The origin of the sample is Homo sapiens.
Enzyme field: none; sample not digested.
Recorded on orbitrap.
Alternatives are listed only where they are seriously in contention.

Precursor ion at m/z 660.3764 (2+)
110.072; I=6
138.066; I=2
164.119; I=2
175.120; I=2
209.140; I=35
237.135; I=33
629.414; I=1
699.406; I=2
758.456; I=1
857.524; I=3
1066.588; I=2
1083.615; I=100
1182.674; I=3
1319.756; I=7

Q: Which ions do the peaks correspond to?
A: [(175.120, "y1 +R"), (629.414, "y5"), (758.456, "y6 +E"), (857.524, "y7 +V"), (1083.615, "y9 +PE"), (1182.674, "y10 +V"), (237.135, "b2 +HV"), (1066.588, "y9-NH3"), (209.140, "a2"), (1319.756, "parent"), (110.072, "Imm-H")]

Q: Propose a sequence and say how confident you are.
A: HVPEVEVQVKR
Probability correct: 99%

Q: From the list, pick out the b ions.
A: b2.

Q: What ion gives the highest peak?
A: At m/z 1083.615: y9, corresponding to the last 9 residues (PEVEVQVKR), charge 1+.

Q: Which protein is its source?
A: SNRPN upstream reading frame protein (SNURF, Q9Y675), residues 17 to 27.